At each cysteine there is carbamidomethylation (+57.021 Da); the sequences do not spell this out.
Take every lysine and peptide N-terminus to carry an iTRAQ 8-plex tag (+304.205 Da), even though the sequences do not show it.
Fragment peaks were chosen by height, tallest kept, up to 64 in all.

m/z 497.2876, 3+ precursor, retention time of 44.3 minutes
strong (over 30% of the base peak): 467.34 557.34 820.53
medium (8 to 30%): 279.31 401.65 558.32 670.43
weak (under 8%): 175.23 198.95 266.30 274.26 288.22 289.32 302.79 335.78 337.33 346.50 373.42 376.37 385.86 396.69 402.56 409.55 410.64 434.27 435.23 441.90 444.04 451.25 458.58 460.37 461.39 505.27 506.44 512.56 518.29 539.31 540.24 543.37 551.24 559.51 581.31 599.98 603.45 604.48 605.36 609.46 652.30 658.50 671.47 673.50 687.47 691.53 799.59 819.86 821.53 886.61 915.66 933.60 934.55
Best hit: AEVSELPSVVR - high, 99%
Modified residues: only the fixed ones
Backbone bonds with an ion: 7 of 10
Protein: Glycine--tRNA ligase (Gars1, Q5I0G4)
Location: 686-696
Order taken from the database: A1-E2, S8-V9, V10-R11
Annotated peaks:
y2: 274.26
y5(2+): 279.31
y6(2+): 335.78
b5-H2O(2+): 401.65
y8(2+): 444.04
y4: 460.37
y4 isotope: 461.39
b6(2+): 467.34
b2: 505.27
b2 isotope: 506.44
y5: 557.34
y5 isotope: 558.32
b9-H2O(2+): 599.98
b3: 604.48
b3 isotope: 605.36
y6: 670.43
y6 isotope: 671.47
y7: 799.59
b5: 820.53
b5 isotope: 821.53
b6: 933.60
b6 isotope: 934.55

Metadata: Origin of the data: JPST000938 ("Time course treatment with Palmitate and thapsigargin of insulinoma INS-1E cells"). organism=Rattus rattus. Conditions of this sample: material: INS-1E insulinoma cells; strain: INS-1E. Protease: trypsin. Fragmentation by CID; spectra measured on LTQ Orbitrap Velos. Fragment masses are of low resolution, good to about 0.5 m/z.